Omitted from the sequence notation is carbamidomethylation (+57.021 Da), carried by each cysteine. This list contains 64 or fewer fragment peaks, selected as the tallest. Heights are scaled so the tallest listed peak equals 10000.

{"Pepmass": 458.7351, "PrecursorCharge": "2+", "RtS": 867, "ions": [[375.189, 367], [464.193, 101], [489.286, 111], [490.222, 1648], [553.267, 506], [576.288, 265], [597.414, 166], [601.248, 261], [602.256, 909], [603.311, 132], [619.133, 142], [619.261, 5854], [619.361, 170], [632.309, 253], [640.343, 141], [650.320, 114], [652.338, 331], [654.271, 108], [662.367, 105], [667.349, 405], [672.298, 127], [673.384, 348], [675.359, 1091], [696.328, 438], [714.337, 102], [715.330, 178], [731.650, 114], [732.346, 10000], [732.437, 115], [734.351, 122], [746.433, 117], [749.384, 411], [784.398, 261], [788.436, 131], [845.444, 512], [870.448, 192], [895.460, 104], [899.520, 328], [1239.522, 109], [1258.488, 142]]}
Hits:
1. ALLEDEAR, near certain
Modifications: none | Calculated mass: 915.4662 Da | Precursor error: -11.5 ppm | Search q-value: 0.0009 | Protein match: Sorting nexin MVP1 (PDIGIT_LOCUS14420, A0A9W4XWQ1) | Location: 419-426 | Organism: Periconia digitata
Annotated peaks: {"y4": 490.222, "y5-H2O": 601.248, "y5": 619.261, "y6-H2O": 714.337, "y6-NH3": 715.330, "y6": 732.346, "y7": 845.444}

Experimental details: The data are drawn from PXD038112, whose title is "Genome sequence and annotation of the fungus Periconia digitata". Source organism: Periconia digitata. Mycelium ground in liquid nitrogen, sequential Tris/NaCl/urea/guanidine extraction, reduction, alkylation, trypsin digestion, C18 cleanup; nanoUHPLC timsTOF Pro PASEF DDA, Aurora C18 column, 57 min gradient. Recorded for this sample: strain: Y3 (CNCM I-4278); material: mycelium. The protease used was trypsin. Data were collected on timsTOF Pro.